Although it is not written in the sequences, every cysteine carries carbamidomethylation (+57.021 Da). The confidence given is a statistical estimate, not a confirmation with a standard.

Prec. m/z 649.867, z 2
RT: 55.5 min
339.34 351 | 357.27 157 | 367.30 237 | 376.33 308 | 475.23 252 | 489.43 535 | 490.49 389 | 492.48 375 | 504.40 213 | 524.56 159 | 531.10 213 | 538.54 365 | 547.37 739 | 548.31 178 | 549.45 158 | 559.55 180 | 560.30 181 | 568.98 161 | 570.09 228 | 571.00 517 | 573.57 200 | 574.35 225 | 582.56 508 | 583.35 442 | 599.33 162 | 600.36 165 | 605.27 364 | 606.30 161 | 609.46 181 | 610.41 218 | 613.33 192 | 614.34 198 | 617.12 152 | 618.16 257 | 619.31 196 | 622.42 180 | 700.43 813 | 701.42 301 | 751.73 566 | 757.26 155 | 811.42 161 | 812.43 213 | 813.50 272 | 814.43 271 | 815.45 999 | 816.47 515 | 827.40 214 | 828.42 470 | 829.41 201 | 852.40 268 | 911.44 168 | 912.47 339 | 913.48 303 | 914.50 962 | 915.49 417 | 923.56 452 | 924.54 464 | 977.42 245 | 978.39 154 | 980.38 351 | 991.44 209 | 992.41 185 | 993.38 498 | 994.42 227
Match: EAAIVDPVQPQK[Label:2H(4)]
Reliability: firm
Modifications: a SILAC label on K12 | Molecular formula: C57H91[2H]4N15O19 | Calculated monoisotopic mass: 1297.7180 Da | From protein: Hydroxyacylglutathione hydrolase, mitochondrial (HAGH, Q16775) | Protein positions: 72-83
Annotation:
a4+ 357.27
y3+ 376.33
y4+ 504.40
b6+ 599.33
y6+ 700.43
y6+ isotope 701.42
y7+ 815.45
y7+ isotope 816.47
y8+ 914.50
y8+ isotope 915.49
b9+ 923.56

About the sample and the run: The sample was prepared from Homo sapiens. Conditions of this sample: strain: RPE-1; material: cell lysate; extract: GFP nanotrap immunoprecipitation; silac channels: GFP (light), GFP-SNX3 (medium), GFP-SNX12 (heavy). enzyme=trypsin. Mass spectrometer: LTQ Orbitrap Velos. Fragmentation method: CID. Expect fragment mass errors of up to 0.5 m/z.